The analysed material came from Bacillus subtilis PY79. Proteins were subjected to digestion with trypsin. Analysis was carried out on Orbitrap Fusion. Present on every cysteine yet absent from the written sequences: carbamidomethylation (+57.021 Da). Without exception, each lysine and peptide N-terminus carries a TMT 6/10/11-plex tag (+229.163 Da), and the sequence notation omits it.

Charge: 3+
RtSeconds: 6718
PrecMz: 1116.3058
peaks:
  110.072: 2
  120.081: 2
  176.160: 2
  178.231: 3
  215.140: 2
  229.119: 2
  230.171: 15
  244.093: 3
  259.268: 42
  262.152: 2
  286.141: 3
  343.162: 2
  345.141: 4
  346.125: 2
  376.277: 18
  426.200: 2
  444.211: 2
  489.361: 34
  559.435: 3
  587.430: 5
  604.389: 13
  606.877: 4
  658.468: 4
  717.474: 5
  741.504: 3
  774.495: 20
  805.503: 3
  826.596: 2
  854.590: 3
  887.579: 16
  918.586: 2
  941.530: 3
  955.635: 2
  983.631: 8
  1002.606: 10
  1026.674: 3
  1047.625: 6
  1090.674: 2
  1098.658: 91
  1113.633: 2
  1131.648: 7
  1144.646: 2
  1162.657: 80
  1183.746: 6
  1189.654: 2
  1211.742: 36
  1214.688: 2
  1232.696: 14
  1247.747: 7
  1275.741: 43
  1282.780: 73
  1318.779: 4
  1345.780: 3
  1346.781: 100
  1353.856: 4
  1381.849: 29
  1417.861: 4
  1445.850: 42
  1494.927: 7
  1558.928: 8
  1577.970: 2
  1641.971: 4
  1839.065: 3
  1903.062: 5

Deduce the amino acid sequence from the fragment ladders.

The 3+ precursor ion, m/z 1116.3058, has neutral mass 3345.896 Da.

y ladder from the C-terminus, baseline water + proton = 19.018:
y1 376.277: +357.259 = K(+229.16)
y2 489.361: +113.084 = L/I
y3 604.389: +115.028 = D
y4 717.474: +113.085 = L/I
y5 774.495: +57.021 = G
y6 887.579: +113.084 = L/I
y7 1002.606: +115.027 = D
y8 1131.648: +129.042 = E
y9 1232.696: +101.048 = T
y10 1345.780: +113.084 = L/I
The gap from the last y ion to the whole peptide (MH+) is 2001.12, which corresponds to a stretch of undetermined residues

The b series goes from the N-terminus, and its starting value is a proton (1.007):
b1 587.430: +586.423 = K(+229.16) with the terminal +229.16
b2 658.468: +71.038 = A
b3 805.503: +147.035 = M(+15.99)
b4 918.586: +113.083 = L/I
b5 1047.625: +129.039 = E
b6 1162.657: +115.032 = D
b7 1275.741: +113.084 = L/I
b8 1346.781: +71.040 = A
b9 1445.850: +99.069 = V
b10 1558.928: +113.078 = L/I
b? 1903.062: +344.134 = a stretch of undetermined residues

Joining the ladders at b 1903.062 and y 1345.780: 99.07 = V

The steps fix KAM(ox)LEDLAVL<gap 344.134>VLTEDLGLDLK, where a mass stands for residues that they leave open. I and L are not distinguished.

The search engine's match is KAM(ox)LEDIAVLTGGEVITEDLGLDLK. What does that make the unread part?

344.134 Da is TGGE, whose residues add up to 344.133.
Its calculated mass is 3345.893 Da, and the precursor gives 3345.896.

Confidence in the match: confident
Peaks accounted for: 376.277 [y1 +K], 489.361 [y2 +L], 604.389 [y3 +D], 717.474 [y4 +L], 774.495 [y5 +G], 887.579 [y6 +L], 1002.606 [y7 +D], 1131.648 [y8 +E], 1232.696 [y9 +T], 1345.780 [y10 +I], 587.430 [b1 +K], 658.468 [b2 +A], 805.503 [b3 +M(ox)], 918.586 [b4 +L], 1047.625 [b5 +E], 1162.657 [b6 +D], 1275.741 [b7 +I], 1346.781 [b8 +A], 1445.850 [b9 +V], 1558.928 [b10 +L], 1903.062 [b14], 1113.633 [y8-18], 1214.688 [y9-18], 741.504 [b3-64], 854.590 [b4-64], 983.631 [b5-64], 1098.658 [b6-64], 1144.646 [b6-18], 1211.742 [b7-64], 1282.780 [b8-64], 1381.849 [b9-64], 1494.927 [b10-64], 1641.971 [b11-18], 1839.065 [b14-64], 559.435 [a1], 1247.747 [a7], 1318.779 [a8], 1417.861 [a9], 215.140 [internal LT], 229.119 [internal DI], 244.093 [internal GGE], 286.141 [internal GEV], 343.162 [internal GGEV], 345.141 [internal TGGE], 346.125 [internal TED], 230.171 [tag ion]